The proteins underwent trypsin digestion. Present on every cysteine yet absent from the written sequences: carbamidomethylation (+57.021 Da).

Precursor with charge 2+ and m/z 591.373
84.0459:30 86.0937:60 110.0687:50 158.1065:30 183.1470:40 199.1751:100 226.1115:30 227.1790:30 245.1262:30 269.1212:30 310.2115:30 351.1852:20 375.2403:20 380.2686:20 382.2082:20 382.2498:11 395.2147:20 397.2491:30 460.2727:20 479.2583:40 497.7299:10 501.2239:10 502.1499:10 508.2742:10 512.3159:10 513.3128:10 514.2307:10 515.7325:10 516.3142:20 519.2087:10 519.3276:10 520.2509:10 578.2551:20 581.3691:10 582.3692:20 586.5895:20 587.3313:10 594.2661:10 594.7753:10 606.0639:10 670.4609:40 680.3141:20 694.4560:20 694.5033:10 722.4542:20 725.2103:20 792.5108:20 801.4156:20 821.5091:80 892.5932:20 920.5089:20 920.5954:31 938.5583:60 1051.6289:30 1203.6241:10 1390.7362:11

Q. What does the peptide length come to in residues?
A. 10 amino acid residues.

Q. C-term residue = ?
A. Arginine, written R.

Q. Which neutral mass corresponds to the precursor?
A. Multiplying (m/z − 1.00728) by 2 gives a neutral mass of 1180.731 Da.

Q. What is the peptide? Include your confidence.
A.
- LIERPIVVSR, probability 0.99

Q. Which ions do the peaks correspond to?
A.
| m/z | ion |
|---|---|
| 84.0459 | imm E-H2O |
| 86.0937 | imm L/I |
| 199.1751 | a2+ |
| 227.1790 | b2+ |
| 245.1262 | y2-NH3+ |
| 310.2115 | internal-PIV |
| 460.2727 | y4+ |
| 512.3159 | b4+ |
| 582.3692 | precursor-H2O++ |
| 694.4560 | a6+ |
| 722.4542 | b6+ |
| 821.5091 | b7+ |
| 892.5932 | a8+ |
| 920.5954 | b8+ |
| 938.5583 | y8-NH3+ |
| 1051.6289 | y9-NH3+ |